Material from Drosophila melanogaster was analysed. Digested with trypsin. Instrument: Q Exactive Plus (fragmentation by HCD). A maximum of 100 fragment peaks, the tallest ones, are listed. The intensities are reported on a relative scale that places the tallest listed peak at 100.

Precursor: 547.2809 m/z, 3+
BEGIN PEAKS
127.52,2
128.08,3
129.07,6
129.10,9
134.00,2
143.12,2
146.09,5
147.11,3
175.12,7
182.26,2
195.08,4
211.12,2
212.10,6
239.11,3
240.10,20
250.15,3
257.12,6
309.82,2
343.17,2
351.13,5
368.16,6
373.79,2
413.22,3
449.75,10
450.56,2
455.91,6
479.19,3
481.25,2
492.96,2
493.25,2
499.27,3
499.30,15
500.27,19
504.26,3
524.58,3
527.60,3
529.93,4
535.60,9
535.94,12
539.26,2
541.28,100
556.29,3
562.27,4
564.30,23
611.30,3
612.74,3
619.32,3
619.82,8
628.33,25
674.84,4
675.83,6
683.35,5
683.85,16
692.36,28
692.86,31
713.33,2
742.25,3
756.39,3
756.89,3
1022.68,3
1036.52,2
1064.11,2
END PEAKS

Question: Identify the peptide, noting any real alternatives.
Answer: QQQQQTNREPLNR
Probability: 99%
Not ruled out: n/a

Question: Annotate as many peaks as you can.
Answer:
- y1, 175.12
- b2-H2O, 239.11
- b2-NH3, 240.10
- y4^2+, 250.15
- b2, 257.12
- b3-NH3, 368.16
- y7^2+, 449.75
- y4, 499.30
- y8^2+, 500.27
- prec-H2O^3+, 541.28
- b9-H2O^2+, 562.27
- y9^2+, 564.30
- y10-H2O^2+, 619.32
- y10-NH3^2+, 619.82
- y11-H2O^2+, 683.35
- y11-NH3^2+, 683.85
- y11^2+, 692.36
- y11^2+ iso1, 692.86
- y12^2+, 756.39
- y12^2+ iso1, 756.89

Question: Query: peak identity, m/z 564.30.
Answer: m/z 564.30 corresponds to y9^2+, i.e. the last 9 residues (QTNREPLNR), charge 2+.

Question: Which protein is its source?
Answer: RNA-binding protein 4F (Rnp4F, Q9W4D2), residues 650 to 662.

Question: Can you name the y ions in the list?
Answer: y1, y4, y7, y8, y9, y11 and y12.